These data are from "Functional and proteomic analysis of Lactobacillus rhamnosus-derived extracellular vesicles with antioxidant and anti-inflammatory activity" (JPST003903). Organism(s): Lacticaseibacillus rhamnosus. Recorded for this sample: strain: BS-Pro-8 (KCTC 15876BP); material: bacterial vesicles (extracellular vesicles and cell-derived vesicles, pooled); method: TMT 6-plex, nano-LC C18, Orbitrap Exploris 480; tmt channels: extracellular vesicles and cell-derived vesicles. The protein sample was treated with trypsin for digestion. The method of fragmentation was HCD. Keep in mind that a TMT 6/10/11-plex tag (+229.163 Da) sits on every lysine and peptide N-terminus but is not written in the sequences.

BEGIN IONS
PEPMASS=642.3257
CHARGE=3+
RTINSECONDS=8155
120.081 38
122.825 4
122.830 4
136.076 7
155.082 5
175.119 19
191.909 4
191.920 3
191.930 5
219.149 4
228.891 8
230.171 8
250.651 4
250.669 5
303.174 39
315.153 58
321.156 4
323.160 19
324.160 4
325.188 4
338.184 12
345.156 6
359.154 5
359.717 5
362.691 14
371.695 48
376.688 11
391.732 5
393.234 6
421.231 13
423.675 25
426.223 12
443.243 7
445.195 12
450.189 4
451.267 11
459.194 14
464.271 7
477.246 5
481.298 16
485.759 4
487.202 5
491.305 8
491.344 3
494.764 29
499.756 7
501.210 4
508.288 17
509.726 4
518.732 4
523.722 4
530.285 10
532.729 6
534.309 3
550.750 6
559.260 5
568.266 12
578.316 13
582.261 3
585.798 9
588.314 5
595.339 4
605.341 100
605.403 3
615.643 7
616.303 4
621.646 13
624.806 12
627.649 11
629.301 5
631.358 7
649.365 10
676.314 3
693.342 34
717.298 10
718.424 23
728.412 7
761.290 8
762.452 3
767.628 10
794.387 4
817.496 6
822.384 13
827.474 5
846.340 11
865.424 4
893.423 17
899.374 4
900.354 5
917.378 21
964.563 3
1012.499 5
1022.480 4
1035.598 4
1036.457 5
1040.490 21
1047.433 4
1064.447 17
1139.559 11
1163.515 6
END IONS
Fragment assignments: 120.08 [imm(F)] | 917.38 [b6+] | 175.12 [y1+] | 1064.45 [b7+] | 578.32 [b3+] | 338.18 [y2+] | 451.27 [y3+] | 846.34 [b5+] | 717.30 [b4+] | 649.37 [y5+] | 230.17 [intact tag] | 136.08 [imm(Y)] | 631.36 [y5-H2O+] | 464.27 [b2+] | 393.23 [b1+] | 1163.52 [b8+] | 1036.46 [a7+] | 900.35 [b6-NH3+] | 321.16 [y2-NH3+] | 899.37 [b6-H2O+] | 325.19 [y5++] | 534.31 [y4-H2O+] | 762.45 [y6+]
Peptide: YANDEAFVIPTLYR with an aluminium ion in place of three protons (+23.958 Da) (unlocalised)
Reliability: strong, 90%